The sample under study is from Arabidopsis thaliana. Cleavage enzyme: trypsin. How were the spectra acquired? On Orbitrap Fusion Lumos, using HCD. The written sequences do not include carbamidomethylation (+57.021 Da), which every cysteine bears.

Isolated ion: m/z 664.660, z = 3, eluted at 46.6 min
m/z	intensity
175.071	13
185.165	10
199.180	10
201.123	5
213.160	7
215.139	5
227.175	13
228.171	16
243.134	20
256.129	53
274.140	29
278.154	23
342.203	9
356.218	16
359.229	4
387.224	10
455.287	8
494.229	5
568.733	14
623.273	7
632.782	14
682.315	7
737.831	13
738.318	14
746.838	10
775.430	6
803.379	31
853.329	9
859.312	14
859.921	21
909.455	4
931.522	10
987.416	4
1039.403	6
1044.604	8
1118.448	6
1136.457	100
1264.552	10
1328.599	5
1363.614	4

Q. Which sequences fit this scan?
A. SSVLLEVKPWDDETDMK
Probability: 0.95
Alternative assignments: SSVLIDIKPWDDETDMK - 0.05
Another sequence also explains some of the peaks.

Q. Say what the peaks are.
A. 278.154 (y2), 494.229 (y4), 623.273 (y5), 853.329 (y7), 1039.403 (y8), 1136.457 (y9), 568.733 (y9++), 1264.552 (y10), 632.782 (y10++), 1363.614 (y11), 682.315 (y11++), 746.838 (y12++), 803.379 (y13++), 859.921 (y14++), 909.455 (y15++), 175.071 (b2), 274.140 (b3), 387.224 (b4), 1118.448 (y9-H2O), 737.831 (y12-H2O++), 738.318 (y12-NH3++), 256.129 (b3-H2O), 359.229 (a4), 185.165 (internal VL-CO), 199.180 (internal LL-CO), 213.160 (internal VL), 215.139 (internal LE-CO), 227.175 (internal LL), 228.171 (internal VK), 243.134 (internal LE), 342.203 (internal LEV), 356.218 (internal LLE), 455.287 (internal VLLE)

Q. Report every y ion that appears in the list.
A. y2, y4, y5, y7, y8, y9, y10, y11, y12, y13, y14 and y15.